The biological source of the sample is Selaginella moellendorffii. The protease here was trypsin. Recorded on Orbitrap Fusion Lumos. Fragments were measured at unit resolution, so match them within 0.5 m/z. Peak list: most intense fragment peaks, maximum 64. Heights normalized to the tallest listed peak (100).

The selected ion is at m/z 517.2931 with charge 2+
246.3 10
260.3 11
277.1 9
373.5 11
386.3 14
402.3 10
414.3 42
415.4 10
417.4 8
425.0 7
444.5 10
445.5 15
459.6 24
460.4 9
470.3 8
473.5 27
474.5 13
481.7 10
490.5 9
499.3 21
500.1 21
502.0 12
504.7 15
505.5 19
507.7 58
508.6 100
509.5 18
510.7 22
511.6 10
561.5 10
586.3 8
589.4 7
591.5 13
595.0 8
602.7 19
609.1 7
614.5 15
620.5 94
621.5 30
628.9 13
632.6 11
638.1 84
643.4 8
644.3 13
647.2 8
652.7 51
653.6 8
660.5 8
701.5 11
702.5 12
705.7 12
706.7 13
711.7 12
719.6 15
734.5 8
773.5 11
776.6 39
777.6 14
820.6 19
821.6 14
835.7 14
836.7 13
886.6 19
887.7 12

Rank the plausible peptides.
SGLGVFANLR - 99%

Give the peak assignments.
y3: 402.3
b5: 414.3
b5 isotope: 415.4
y8 2+: 445.5
y4: 473.5
precursor-H2O 2+: 508.6
b6: 561.5
b7-H2O: 614.5
y5: 620.5
y5 isotope: 621.5
b7: 632.6
y6: 719.6
y7: 776.6
y7 isotope: 777.6

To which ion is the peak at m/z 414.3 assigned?
Assignment for m/z 414.3: b5, i.e. the first 5 residues (SGLGV), charge 1+.

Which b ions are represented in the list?
b5, b6 and b7.